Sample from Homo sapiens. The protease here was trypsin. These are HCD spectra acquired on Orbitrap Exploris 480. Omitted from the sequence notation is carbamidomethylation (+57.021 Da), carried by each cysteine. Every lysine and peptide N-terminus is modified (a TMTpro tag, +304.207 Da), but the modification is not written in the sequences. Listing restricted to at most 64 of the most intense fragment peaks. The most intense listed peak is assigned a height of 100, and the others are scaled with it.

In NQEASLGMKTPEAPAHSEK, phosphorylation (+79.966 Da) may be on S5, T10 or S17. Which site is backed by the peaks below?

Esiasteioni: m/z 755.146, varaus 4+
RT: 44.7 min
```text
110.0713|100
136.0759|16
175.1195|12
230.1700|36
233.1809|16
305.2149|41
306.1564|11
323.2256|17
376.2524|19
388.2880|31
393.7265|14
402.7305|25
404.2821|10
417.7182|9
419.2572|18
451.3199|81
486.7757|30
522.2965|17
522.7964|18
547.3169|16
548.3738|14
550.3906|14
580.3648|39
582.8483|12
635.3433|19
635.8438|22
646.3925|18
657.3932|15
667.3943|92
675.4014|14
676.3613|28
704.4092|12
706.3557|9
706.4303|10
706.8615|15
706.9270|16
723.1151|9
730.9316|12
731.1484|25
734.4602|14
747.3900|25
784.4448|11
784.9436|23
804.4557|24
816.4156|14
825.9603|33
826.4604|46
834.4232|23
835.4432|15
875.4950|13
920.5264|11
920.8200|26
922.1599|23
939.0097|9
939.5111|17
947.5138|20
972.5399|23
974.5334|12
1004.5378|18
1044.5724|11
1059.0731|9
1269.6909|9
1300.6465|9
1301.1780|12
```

A fit to b5 at 834.4232, b6 at 947.5138 and b7 at 1004.5378 is obtained with T10 and not with S5. The ion evidence from y4++ at 402.7305, y6++ at 486.7757 and y3 at 667.3943 matches a modified T10 and not a modification on S17. The answer is T10, corresponding to NQEASLGMKT(+79.97)PEAPAHSEK.

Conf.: 99%
Ions assigned: H immonium (110.0713) | tag ion (305.2149) | internal PAH (306.1564) | y4-H2O++ (393.7265) | y4++ (402.7305) | b1 (419.2572) | y1 (451.3199) | y6++ (486.7757) | y7++ (522.2965) | y7++ 13C (522.7964) | b2 (547.3169) | y2 (580.3648) | y9++ (635.3433) | y9++ 13C (635.8438) | y3 (667.3943) | b3 (676.3613) | internal LGMK (734.4602) | b4 (747.3900) | b9++ (784.4448) | y4 (804.4557) | b5-H2O (816.4156) | b10-H3PO4++ (825.9603) | b10-H3PO4++ 13C (826.4604) | b5 (834.4232) | y5 (875.4950) | b12-H3PO4++ (939.0097) | b12-H3PO4++ 13C (939.5111) | b6 (947.5138) | y6 (972.5399) | b13-H3PO4++ (974.5334) | b7 (1004.5378) | y9 (1269.6909)